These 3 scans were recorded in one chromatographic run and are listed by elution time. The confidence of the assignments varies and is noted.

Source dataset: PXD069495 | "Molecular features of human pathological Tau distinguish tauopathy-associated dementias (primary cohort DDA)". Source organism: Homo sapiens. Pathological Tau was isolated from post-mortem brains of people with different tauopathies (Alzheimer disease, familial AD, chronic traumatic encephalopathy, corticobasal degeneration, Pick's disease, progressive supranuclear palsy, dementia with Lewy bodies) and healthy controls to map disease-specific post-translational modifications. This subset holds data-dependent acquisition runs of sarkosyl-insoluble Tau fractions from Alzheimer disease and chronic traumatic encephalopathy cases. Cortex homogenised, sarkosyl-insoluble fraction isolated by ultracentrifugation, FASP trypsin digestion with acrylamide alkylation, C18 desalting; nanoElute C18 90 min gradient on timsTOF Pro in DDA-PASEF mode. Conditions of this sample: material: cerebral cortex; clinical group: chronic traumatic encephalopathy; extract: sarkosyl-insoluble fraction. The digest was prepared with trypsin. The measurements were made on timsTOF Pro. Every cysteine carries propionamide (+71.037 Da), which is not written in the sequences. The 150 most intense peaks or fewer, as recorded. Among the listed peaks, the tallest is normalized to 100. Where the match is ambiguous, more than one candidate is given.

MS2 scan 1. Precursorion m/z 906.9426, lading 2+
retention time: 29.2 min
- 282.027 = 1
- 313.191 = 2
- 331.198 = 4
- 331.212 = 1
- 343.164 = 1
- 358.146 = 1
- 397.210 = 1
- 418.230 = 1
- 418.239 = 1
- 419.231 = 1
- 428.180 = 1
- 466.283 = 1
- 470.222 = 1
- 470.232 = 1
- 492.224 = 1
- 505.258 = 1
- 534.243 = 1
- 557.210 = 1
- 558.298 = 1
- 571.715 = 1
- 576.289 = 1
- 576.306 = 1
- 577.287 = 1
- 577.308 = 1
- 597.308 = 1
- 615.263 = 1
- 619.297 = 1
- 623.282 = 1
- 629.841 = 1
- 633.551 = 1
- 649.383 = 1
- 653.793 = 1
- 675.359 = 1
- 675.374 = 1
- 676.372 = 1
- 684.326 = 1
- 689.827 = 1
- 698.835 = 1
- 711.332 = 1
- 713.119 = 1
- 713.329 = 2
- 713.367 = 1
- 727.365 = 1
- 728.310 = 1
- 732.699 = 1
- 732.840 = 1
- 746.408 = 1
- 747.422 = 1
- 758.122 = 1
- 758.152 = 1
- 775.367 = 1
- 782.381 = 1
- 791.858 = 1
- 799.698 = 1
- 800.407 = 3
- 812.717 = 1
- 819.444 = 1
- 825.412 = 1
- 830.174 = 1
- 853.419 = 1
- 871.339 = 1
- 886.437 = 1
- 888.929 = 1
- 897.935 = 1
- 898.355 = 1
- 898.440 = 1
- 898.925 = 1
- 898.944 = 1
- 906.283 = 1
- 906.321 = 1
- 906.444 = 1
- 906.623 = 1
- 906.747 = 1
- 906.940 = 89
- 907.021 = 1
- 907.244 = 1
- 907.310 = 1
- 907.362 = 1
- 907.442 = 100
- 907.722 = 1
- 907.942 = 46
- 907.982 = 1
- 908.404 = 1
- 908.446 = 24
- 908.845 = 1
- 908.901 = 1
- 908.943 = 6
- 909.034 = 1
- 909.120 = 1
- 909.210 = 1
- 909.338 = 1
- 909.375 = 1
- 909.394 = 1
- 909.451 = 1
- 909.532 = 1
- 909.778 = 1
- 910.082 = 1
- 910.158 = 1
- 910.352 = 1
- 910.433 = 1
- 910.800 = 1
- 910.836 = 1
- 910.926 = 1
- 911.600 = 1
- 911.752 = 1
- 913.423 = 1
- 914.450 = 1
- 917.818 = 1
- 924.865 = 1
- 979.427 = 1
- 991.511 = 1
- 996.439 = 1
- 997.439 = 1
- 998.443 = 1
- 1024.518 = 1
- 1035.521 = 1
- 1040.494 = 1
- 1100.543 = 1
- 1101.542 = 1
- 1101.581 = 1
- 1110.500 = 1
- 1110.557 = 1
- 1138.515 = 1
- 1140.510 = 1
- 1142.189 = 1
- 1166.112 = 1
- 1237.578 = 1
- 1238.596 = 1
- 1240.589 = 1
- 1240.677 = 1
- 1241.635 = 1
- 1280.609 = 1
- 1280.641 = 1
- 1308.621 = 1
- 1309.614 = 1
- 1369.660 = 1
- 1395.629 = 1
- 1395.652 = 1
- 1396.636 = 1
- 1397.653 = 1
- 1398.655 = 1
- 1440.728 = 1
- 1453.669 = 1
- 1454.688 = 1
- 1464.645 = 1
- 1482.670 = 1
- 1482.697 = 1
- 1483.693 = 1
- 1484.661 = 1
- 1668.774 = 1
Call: [+27.9949]-GEAAAERPGEAAVASSPSK
Chance of being right: 55%
Annotation: y3-H2O (313.191) | y3 (331.198) | int(EAAA) (343.164) | y4 (418.230) | b5 (428.180) | y5 (505.258) | b11 2+ (534.243) | b6 (557.210) | y6-H2O (558.298) | y6 (576.306) | b13 2+ (619.297) | y7 (675.374) | y7 isotope (676.372) | b15-NH3 2+ (689.827) | b7 (713.329) | b16-H2O 2+ (732.840) | y8 (746.408) | y9-NH3 (800.407) | precursor-H2O 2+ (897.935) | precursor-H2O 2+ isotope (898.440) | precursor-H2O 2+ 2nd isotope (898.944) | precursor 2+ (906.940) | b10-NH3 (979.427) | b10 (996.439) | y12 (1100.543) | b12 (1138.515) | b13 (1237.578) | b14 (1308.621) | b15 (1395.629) | a16 (1454.688) | b16 (1482.670)

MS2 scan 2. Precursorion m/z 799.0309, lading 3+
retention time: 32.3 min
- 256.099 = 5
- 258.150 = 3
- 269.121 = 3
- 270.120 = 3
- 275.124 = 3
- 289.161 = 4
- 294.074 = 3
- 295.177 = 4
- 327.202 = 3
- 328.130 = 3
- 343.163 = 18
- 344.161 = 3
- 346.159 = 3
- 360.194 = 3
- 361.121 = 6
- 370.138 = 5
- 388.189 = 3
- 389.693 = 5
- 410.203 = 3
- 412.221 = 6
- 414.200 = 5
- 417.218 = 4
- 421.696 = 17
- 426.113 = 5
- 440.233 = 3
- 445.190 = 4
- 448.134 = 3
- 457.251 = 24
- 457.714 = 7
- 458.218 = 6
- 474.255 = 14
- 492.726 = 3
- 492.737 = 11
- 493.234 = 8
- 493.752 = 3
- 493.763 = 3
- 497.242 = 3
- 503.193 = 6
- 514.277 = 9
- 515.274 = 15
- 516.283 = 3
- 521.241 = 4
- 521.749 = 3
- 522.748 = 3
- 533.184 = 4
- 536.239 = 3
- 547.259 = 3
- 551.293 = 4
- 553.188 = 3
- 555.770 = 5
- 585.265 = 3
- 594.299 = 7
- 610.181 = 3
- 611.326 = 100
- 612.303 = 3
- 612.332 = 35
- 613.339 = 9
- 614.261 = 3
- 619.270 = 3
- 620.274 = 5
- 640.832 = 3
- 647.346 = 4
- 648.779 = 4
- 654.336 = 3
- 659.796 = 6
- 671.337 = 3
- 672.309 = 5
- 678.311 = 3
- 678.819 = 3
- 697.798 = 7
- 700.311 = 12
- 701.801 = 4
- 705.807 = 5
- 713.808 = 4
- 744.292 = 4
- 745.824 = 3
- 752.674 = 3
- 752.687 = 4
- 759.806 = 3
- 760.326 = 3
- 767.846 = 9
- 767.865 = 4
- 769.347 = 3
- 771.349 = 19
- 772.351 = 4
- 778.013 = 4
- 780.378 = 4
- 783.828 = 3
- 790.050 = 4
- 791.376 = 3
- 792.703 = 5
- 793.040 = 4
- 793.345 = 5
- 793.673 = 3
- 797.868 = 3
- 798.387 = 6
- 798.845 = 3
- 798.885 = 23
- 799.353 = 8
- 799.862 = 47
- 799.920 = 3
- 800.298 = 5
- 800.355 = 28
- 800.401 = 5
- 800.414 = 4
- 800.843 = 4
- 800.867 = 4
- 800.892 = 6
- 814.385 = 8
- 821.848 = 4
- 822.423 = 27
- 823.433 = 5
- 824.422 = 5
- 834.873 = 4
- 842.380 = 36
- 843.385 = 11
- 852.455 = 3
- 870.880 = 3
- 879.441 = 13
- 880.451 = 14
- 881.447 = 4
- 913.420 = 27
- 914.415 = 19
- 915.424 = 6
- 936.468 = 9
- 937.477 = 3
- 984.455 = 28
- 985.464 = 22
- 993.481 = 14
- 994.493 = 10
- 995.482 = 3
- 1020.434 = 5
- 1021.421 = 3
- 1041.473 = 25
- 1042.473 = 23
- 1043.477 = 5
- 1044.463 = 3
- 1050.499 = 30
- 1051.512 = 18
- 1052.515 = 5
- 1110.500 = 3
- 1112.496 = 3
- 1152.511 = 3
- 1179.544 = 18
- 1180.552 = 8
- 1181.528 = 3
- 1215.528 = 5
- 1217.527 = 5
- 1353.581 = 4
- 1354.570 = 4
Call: [+43.0058]-M[+15.9949]DRPAAAAAAGCEGGGGPNPGPAGGR
Chance of being right: 70%
Other possibilities: [+43.0058]-MDRP[+15.9949]AAAAAAGCEGGGGPNPGPAGGR [10%]
Positional isomers that this scan does not fully resolve.
Annotation, taking the likeliest candidate: int(GPN) (269.121) | y3 (289.161) | y4 (360.194) | y10 2+ (440.233) | y5 (457.251) | b9 2+ (457.714) | b9 2+ isotope (458.218) | y12 2+ (497.242) | y6 (514.277) | b11 2+ (521.749) | y7-NH3 (594.299) | y7 (611.326) | y7 isotope (612.332) | y7 2nd isotope (613.339) | b14 2+ (701.801) | y16 2+ (705.807) | y18-H2O 2+ (767.846) | precursor-NH3 3+ (793.345) | precursor-NH3 3+ isotope (793.673) | y9 (822.423) | y9 isotope (823.433) | y10 (879.441) | y10 isotope (880.451) | y10 2nd isotope (881.447) | y11 (936.468) | y11 isotope (937.477) | y12 (993.481) | y12 isotope (994.493) | y13 (1050.499) | y13 isotope (1051.512) | y13 2nd isotope (1052.515) | y14 (1179.544) | y14 isotope (1180.552) | y15 (1353.581)

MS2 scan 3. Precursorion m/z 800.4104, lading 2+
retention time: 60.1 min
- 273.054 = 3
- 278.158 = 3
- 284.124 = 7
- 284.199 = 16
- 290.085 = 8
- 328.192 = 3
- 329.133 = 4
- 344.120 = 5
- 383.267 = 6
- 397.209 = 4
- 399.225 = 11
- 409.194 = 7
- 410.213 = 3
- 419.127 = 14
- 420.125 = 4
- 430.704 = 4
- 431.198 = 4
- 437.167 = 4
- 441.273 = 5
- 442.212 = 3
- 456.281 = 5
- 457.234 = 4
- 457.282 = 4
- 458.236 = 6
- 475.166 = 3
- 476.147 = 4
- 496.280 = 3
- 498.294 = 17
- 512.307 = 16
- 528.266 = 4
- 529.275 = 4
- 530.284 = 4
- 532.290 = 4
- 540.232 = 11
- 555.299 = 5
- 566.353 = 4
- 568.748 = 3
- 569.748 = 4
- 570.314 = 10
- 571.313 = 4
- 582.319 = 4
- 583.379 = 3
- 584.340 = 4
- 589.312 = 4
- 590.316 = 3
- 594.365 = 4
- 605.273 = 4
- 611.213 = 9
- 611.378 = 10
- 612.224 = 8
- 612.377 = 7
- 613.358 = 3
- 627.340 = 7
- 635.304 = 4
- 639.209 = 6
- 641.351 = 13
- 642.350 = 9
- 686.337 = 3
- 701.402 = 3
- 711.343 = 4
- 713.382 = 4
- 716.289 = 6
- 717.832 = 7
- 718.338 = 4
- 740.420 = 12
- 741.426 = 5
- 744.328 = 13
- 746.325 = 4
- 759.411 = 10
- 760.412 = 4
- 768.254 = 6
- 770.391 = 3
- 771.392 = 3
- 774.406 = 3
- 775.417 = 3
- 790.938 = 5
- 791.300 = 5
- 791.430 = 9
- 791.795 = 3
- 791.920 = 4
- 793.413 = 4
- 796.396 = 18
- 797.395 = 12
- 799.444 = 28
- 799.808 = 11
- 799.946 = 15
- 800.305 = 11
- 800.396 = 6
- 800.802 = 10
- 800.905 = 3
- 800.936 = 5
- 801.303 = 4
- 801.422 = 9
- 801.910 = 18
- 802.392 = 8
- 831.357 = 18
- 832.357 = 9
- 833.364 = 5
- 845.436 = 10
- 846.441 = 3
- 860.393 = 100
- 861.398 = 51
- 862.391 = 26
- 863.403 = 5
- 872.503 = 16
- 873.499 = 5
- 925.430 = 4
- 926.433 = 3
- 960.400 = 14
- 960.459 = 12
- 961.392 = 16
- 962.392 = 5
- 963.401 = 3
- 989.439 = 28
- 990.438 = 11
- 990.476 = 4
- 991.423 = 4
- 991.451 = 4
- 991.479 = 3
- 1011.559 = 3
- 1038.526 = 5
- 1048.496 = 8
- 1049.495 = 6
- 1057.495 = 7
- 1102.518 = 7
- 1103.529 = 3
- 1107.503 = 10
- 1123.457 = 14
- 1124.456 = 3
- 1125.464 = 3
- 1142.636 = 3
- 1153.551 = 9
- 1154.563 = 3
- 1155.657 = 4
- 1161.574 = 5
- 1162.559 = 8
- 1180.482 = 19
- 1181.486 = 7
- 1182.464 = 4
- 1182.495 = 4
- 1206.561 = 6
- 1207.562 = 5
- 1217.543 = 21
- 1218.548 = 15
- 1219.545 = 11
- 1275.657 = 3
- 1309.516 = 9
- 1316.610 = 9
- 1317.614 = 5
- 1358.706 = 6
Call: AVLVDLEPGTM[+15.9949]DS[-18.0106]VR
Chance of being right: 45%
Other possibilities: AVLVDLEPGTM[+15.9949]D[-18.0106]SVR [40%]
Positional isomers that this scan does not fully resolve.
Annotation, taking the likeliest candidate: int(EPG) (284.124) | b3 (284.199) | b4 (383.267) | int(LEPG) (397.209) | y8 2+ (430.704) | int(LVDL) (441.273) | int(VDLE) (457.234) | y4 (458.236) | b5 (498.294) | a6 (583.379) | y5 (605.273) | b6 (611.378) | b6 isotope (612.377) | b7 (740.420) | b7 isotope (741.426) | y7-NH3 (746.325) | y8-CH4SO (796.396) | y8-CH4SO isotope (797.395) | y8 (860.393) | y8 isotope (861.398) | y9 (989.439) | y9 isotope (990.438) | y10-CH4SO (1038.526) | y10 (1102.518) | y10 isotope (1103.529) | y11-CH4SO (1153.551) | y11-CH4SO isotope (1154.563) | y11 (1217.543) | y11 isotope (1218.548) | y11 2nd isotope (1219.545) | y12 (1316.610) | y12 isotope (1317.614)